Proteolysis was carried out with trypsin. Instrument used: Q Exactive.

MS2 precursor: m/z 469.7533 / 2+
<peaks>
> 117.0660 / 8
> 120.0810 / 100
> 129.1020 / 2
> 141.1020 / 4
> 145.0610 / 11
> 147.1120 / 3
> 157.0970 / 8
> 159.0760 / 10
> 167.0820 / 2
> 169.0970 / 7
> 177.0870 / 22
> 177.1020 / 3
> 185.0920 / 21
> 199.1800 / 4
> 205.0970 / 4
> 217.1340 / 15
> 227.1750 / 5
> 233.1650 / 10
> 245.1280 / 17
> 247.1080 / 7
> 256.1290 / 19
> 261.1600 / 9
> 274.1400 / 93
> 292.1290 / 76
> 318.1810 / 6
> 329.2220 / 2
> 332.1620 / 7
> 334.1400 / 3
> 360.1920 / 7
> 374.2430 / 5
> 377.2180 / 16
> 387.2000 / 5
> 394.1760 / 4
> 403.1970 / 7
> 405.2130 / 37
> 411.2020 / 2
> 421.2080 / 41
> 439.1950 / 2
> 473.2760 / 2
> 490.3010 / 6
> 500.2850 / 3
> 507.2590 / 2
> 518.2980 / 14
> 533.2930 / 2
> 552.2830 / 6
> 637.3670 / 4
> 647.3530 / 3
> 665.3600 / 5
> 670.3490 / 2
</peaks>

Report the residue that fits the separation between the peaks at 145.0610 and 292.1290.
The match is phenylalanine (F): gap 147.0680, residue mass 147.0684.

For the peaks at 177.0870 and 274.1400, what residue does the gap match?
Gap: 97.0530 | Match: proline (P) | Residue mass: 97.0528

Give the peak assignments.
{"177.09": "y2", "274.14": "y3", "421.21": "y4", "145.06": "b2", "292.13": "b3", "405.21": "b4", "518.30": "b5", "665.36": "b6", "159.08": "y2-H2O", "256.13": "y3-H2O", "403.20": "y4-H2O", "387.20": "b4-H2O", "500.29": "b5-H2O", "647.35": "b6-H2O", "117.07": "a2", "377.22": "a4", "490.30": "a5", "637.37": "a6", "157.10": "int. PS-CO", "167.08": "int. PS-H2O", "177.10": "int. GF-CO", "185.09": "int. PS", "199.18": "int. LI-CO", "205.10": "int. GF", "217.13": "int. FP-CO", "227.18": "int. LI", "233.17": "int. FL-CO", "245.13": "int. FP", "261.16": "int. FL", "318.18": "int. GFL", "332.16": "int. FPS", "374.24": "int. FLI", "120.08": "immonium F"}

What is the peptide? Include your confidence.
- SGFLIFPSA (99%)

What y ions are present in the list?
y2, y3 and y4.

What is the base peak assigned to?
The signal at m/z 120.0810 is annotated immonium F: the immonium ion of phenylalanine.